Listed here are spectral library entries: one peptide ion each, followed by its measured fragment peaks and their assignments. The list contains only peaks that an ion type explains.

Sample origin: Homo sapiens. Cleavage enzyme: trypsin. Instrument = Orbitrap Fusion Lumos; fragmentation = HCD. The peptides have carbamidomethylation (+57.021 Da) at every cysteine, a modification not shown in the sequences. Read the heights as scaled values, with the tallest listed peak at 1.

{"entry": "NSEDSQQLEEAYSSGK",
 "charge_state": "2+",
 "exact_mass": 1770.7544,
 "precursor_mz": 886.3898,
 "peak_mz": [129.103,136.076,147.114,174.088,184.073,185.056,202.083,204.135,216.099,217.082,291.167,313.116,314.098,331.126,332.108,344.159,378.200,429.128,446.153,459.185,515.174,533.190,541.264,612.300,661.248,723.334,741.346,852.369,870.386,983.472,1093.526,1094.507,1111.535,1222.571,1326.616,1441.643],
 "intensity": [0.320,0.127,0.194,0.505,0.152,0.154,0.784,0.532,0.133,0.158,0.625,0.443,0.361,0.431,0.200,0.126,1.000,0.197,0.256,0.114,0.120,0.120,0.953,0.878,0.135,0.119,0.628,0.173,0.855,0.863,0.175,0.399,0.526,0.209,0.245,0.335],
 "ion": ["y1-H2O","imm(Y)","y1","a2","b2-H2O","b2-NH3","b2","y2","int. SQ","int. SE","y3","b3-H2O","b3-NH3","b3","int. SED","int. SQQ","y4","b4-NH3","b4","int. DSQQ","b5-H2O","b5","y5","y6","b6","y7-H2O","y7","y8-H2O","y8","y9","y10-H2O","y10-NH3","y10","y11-NH3","y12","y13"]}
Posterior probability: 0.99

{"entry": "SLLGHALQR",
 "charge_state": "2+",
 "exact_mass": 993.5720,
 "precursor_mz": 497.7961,
 "peak_mz": [110.072,143.118,171.114,173.129,175.120,195.089,201.124,266.125,303.180,308.175,312.684,341.194,397.736,416.263,487.301,624.360,681.382,794.467],
 "intensity": [0.382,0.130,0.083,1.000,0.356,0.081,0.549,0.096,0.084,0.074,0.416,0.390,0.283,0.159,0.393,0.220,0.934,0.542],
 "ion": ["imm(H)","int. LG-CO","int. LG","a2","y1","int. GH","b2","int. GHA","y2","int. LGH","y5 2+","y6 2+","y7 2+","y3","y4","y5","y6","y7"]}
Posterior probability: 0.99

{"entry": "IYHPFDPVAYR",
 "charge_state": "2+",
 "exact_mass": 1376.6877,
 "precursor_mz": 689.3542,
 "peak_mz": [110.072,112.088,136.076,175.120,235.120,249.160,268.168,273.135,301.131,360.158,386.217,392.193,396.204,409.222,414.215,482.749,497.214,542.274,551.278,556.277,588.319,605.342,627.318,720.371,773.362,867.439,947.460,964.492,1101.547],
 "intensity": [0.864,0.020,0.066,0.085,0.086,0.066,0.018,0.032,0.097,0.052,0.016,0.015,0.125,0.016,0.480,0.061,0.025,0.254,0.120,0.022,0.021,0.878,0.015,0.081,0.020,0.112,0.026,1.000,0.051],
 "ion": ["imm(H)","imm(R-NH3)","imm(Y)","y1","int. HP","a2","int. PVA","int. YH-CO","int. YH","int. PFD","a3","y3-NH3","b3-H2O","y3","b3","y8 2+","int. HPFD","y9-H2O 2+","y9 2+","int. PFDPV","y5-NH3","y5","int. PFDPVA","y6","b6","y7","y8-NH3","y8","y9"]}
Posterior probability: 0.99

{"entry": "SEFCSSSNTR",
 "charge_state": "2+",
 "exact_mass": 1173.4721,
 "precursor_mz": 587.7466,
 "peak_mz": [120.081,133.044,175.120,189.088,217.083,248.072,259.142,276.169,280.113,308.107,346.141,364.153,373.185,390.211,397.167,406.172,477.246,564.277,633.299,634.287,651.309,793.328,794.314,811.340,940.395,941.383,958.409],
 "intensity": [0.897,0.124,0.092,0.554,0.672,0.025,0.029,0.038,0.060,0.102,0.033,0.067,0.033,0.040,0.033,0.082,0.123,0.292,0.053,0.034,1.000,0.049,0.060,0.795,0.027,0.026,0.480],
 "ion": ["imm(F)","imm(C(cam))","y1","a2","b2","int. CS","y2-NH3","y2","int. FC-CO","int. FC","b3-H2O","b3","y3-NH3","y3","y7-H2O 2+","y7 2+","y4","y5","y6-H2O","y6-NH3","y6","y7-H2O","y7-NH3","y7","y8-H2O","y8-NH3","y8"]}
Posterior probability: 0.99